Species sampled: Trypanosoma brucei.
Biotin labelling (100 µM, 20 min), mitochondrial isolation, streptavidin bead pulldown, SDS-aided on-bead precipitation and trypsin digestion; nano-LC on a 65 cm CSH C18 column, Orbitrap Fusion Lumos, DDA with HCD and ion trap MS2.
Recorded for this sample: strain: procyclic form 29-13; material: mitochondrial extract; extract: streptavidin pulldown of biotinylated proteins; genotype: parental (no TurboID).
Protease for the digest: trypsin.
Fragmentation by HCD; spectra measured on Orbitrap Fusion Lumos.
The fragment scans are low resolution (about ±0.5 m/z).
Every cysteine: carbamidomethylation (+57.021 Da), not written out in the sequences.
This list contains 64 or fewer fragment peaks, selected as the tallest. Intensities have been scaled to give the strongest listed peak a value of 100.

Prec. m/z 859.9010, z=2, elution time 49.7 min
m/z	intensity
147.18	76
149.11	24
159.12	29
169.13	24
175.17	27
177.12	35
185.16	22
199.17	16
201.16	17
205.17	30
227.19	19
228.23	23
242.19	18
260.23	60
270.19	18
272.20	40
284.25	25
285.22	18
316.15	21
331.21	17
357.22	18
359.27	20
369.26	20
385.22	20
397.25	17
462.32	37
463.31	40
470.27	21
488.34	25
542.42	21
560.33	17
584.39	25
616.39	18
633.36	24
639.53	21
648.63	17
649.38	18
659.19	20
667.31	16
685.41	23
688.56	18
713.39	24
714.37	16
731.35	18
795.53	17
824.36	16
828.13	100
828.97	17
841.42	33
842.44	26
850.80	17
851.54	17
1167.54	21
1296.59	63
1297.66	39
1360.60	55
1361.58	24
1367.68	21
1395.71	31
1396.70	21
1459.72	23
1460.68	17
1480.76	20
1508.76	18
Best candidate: GFSGGM(+15.99)RDMFEEVLK (medium, 80%) or GFSGGMRDM(+15.99)FEEVLK (very low, 20%)
Same sequence; the site is what is uncertain.
Source protein: Acetyl-CoA carboxylase, putative (Tb08.10K10.720, Q57YR7)
Organism: Trypanosoma brucei
Observed mass: 1717.787 Da
Fragment matches for the first candidate: 147.18 y1, 260.23 y2, 359.27 y3, 488.34 y4, 205.17 b2, 824.36 b8, 616.39 b11²⁺, 1360.60 b12, 1459.72 b13, 242.19 y2-H2O, 331.21 b4-H2O, 177.12 a2, 850.80 precursor-H2O²⁺, 1361.58 b12 iso1, 1460.68 b13 iso1